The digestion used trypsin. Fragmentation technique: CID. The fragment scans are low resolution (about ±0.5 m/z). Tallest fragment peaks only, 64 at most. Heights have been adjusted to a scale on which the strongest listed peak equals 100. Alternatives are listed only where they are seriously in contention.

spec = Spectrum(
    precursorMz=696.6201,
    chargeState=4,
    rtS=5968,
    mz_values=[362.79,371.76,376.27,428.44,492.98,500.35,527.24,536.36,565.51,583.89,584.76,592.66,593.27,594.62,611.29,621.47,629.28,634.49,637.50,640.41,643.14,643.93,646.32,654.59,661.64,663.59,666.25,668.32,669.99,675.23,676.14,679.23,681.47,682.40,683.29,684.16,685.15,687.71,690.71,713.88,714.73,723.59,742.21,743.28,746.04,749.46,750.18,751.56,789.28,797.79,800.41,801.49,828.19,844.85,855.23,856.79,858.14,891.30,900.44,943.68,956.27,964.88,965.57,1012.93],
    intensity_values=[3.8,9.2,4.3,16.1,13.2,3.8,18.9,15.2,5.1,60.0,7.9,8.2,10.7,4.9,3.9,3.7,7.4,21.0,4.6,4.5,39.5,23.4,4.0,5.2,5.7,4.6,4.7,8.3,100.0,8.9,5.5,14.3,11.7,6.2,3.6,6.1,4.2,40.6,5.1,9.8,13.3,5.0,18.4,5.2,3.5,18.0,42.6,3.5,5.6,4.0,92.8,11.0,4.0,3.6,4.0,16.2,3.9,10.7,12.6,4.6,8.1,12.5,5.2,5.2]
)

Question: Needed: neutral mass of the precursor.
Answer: Result 2782.451 Da; calc: (m/z − 1.00728) × 4.

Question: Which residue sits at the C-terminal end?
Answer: Arginine, i.e. R.

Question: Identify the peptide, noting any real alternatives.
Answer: (tmt)-ALQSLLESLTC(cam)PPYTPTQHLER
Confidence: very strong, 99%

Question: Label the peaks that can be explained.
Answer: 428.44 b6^2+, 492.98 b7^2+, 536.36 y4-18 or b8^2+, 629.28 b4, 669.99 y11^2+, 681.47 y17^3+, 750.18 y12^2+, 800.41 y13^2+, 856.79 y14^2+, 900.44 y15^2+, 964.88 y16^2+

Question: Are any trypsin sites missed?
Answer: Missed sites: 0.

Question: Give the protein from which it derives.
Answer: CYFIP-related Rac1 interactor A (Cyria, Q8BHZ0), residues 102 to 123.